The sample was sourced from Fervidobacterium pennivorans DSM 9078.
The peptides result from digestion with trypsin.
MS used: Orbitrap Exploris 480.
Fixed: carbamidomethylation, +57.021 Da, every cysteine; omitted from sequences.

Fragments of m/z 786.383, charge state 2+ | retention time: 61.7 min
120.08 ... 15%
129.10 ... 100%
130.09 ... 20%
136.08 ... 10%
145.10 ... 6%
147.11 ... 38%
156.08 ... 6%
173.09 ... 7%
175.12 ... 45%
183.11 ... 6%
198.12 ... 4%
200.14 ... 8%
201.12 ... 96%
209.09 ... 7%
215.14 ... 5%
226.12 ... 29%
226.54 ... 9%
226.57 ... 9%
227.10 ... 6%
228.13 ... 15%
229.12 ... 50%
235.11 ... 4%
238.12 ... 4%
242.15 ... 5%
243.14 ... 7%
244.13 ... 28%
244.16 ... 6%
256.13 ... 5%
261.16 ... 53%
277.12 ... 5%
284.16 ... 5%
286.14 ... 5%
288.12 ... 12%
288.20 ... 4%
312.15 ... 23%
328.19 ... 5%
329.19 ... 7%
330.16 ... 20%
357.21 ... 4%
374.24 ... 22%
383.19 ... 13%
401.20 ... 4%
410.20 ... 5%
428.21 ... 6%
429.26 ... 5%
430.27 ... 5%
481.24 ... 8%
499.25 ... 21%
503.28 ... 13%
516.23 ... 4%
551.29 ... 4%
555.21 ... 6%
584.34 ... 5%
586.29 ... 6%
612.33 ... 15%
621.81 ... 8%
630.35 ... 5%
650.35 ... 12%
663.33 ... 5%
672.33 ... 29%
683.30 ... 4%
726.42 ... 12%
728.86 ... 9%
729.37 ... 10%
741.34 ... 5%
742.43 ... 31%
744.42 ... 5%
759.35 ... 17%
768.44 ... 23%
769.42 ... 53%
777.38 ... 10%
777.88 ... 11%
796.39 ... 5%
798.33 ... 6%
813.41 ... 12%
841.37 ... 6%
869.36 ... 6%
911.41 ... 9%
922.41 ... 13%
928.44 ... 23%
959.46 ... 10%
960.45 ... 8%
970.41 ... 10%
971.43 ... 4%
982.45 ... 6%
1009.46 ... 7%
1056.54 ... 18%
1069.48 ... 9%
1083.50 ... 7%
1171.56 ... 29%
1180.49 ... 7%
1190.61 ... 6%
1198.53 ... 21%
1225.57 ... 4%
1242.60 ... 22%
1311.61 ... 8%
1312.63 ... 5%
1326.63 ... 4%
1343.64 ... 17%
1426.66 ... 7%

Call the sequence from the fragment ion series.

The precursor at m/z 786.383 with charge 2+ has a neutral mass of 1570.751 Da.

y fragments, read from the C-terminus, starting with one water and one proton (19.018):
y1 147.11: +128.09 = K
y2 261.16: +114.05 = N
y3 374.24: +113.08 = L/I
y4 503.28: +129.04 = E
y5 650.35: +147.07 = F
y6 813.41: +163.06 = Y
y7 928.44: +115.03 = D
y8 1056.54: +128.10 = K
y9 1171.56: +115.02 = D
y10 1242.60: +71.04 = A
y11 1343.64: +101.04 = T
Remainder from the last y ion to MH+: 228.12 = a gap consistent with D + L/I, or E + V

b ions, from the N-terminus, starting at a proton (1.007):
b2 229.12: +228.11 = a gap consistent with D + L/I, or E + V, or M + P
b3 330.16: +101.04 = T
b4 401.20: +71.04 = A
b5 516.23: +115.03 = D
b7 759.35: +243.12 = a gap consistent with D + K, or G + W, or R + S
b8 922.41: +163.06 = Y
b9 1069.48: +147.07 = F
b10 1198.53: +129.05 = E
b11 1311.61: +113.08 = L/I
MH+ minus water minus the last b ion: 242.14 = a gap consistent with E + L/I, or K + N

These singly charged ions give only part of the sequence: [228.11]TADKDYFELNK. L stands for leucine or isoleucine, which have the same mass.

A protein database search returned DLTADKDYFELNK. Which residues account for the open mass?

Gap 228.11 -> DL (228.111)
Its calculated mass is 1570.752 Da, and the precursor gives 1570.751.

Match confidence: 99%
Ions assigned:
147.11,y1 +K
261.16,y2 +N
374.24,y3 +L
503.28,y4 +E
650.35,y5 +F
813.41,y6 +Y
928.44,y7 +D
1056.54,y8 +K
1171.56,y9 +D
586.29,y9 2+
1242.60,y10 +A
621.81,y10 2+
1343.64,y11 +T
672.33,y11 2+
728.86,y12 2+ +L
229.12,b2 +DL
330.16,b3 +T
401.20,b4 +A
516.23,b5 +D
759.35,b7 +KD
922.41,b8 +Y
1069.48,b9 +F
1198.53,b10 +E
1311.61,b11 +L
129.10,y1-H2O
130.09,y1-NH3
243.14,y2-H2O
244.13,y2-NH3
357.21,y3-NH3
796.39,y6-NH3
911.41,y7-NH3
1225.57,y10-NH3
1326.63,y11-NH3
663.33,y11-H2O 2+
312.15,b3-H2O
383.19,b4-H2O
741.34,b7-H2O
201.12,a2
777.38,prec-H2O 2+
777.88,prec-NH3 2+
145.10,int(TA-CO)
173.09,int(TA)
200.14,int(LN-CO)
215.14,int(LT)
228.13,int(LN)
277.12,int(FE)
288.12,int(TAD)
555.21,int(DYFE)
120.08,F immonium
136.08,Y immonium
729.37,y12 2+ M+1